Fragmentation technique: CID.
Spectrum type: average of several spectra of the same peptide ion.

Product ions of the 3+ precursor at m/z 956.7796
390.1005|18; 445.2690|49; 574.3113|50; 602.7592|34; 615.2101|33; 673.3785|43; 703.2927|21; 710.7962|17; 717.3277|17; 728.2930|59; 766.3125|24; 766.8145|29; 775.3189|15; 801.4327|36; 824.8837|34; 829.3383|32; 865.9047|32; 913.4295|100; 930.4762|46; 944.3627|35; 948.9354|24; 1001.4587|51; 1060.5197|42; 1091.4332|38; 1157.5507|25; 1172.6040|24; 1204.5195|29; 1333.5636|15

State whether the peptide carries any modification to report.
Yes. To be listed: carbamidomethylation on C1.

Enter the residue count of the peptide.
It has 24 residues.

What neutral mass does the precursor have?
That works out to 2867.317 Da: (m/z − 1.00728) × 3.

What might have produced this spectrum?
  C(+57.02)NDPQLTDFIESEFLEEQVEAINK (0.99)

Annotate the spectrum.
mz,ion
390.10,b3+
445.27,y4+
574.31,y5+
615.21,b5+
673.38,y6+
728.29,b6+
801.43,y7+
829.34,b7+
930.48,y8+
944.36,b8+
1091.43,b9+
1172.60,y10+
1204.52,b10+
1333.56,b11+

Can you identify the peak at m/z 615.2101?
At m/z 615.2101: b5+, corresponding to the first 5 residues (CNDPQ), charge 1+.